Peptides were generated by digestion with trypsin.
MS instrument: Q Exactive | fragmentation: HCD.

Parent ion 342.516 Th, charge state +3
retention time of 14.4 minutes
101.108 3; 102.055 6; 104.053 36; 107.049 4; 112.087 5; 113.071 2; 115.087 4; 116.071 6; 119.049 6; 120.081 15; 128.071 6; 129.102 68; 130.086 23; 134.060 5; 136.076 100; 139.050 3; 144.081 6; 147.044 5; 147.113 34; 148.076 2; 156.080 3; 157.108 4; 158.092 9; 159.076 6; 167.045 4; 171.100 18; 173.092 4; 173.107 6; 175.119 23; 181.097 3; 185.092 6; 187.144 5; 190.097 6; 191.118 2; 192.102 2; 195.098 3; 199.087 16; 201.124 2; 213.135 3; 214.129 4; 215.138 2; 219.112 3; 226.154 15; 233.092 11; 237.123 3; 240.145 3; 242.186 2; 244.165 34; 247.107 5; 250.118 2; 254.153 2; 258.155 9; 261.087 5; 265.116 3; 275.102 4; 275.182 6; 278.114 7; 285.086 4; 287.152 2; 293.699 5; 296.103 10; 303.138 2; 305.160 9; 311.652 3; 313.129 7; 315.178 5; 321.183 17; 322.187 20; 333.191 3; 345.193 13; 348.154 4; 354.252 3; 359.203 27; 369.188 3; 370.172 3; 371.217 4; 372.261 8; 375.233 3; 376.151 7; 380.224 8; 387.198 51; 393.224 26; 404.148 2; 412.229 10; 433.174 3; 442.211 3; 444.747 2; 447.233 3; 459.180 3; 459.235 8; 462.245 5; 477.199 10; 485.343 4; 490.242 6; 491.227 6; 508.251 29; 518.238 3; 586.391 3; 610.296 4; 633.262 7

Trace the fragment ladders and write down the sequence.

Precursor m/z 342.516 at 3+ works out to 1024.526 Da neutral mass.

y series | from C-terminus | start H2O + H+ (19.018):
y1 147.113: +128.095 = K
y2 244.165: +97.052 = P
y3 372.261: +128.096 = K
y4 485.343: +113.082 = L/I
y5 586.391: +101.048 = T
Delta mass, final y ion to intact peptide (MH+): 439.14 = a gap (residues unknown)

Partial sequence: [gap 439.14]TLKPK. Read L as L or I.

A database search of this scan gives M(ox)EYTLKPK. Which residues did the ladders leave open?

M(ox)EY weighs 439.141, for the gap of 439.14.
Its calculated mass is 1024.526 Da, and the precursor gives 1024.526.

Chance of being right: 0.99
Fragment matches: y(1) (147.11), y(2) (244.17), y(3) (372.26), y(4) (485.34), y(5) (586.39), y(5)^2 (293.70), y(6)^2 (375.23), y(1)-18 (129.10), y(1)-17 (130.09), y(2)-18 (226.15), y(3)-18 (354.25), b(3)-64 (376.15), b(4)-64 (477.20), prec-64^3 (321.18), K immonium (101.11), E immonium (102.06), M immonium (104.05), Y immonium (136.08)
Further peaks fit a co-eluting peptide: RTEMDAFR (3+), giving y(1) (175.12), b(2) (258.16), y(2) (322.19), b(3) (387.20), y(3) (393.22), y(4) (508.25), b(4) (518.24), b(5) (633.26)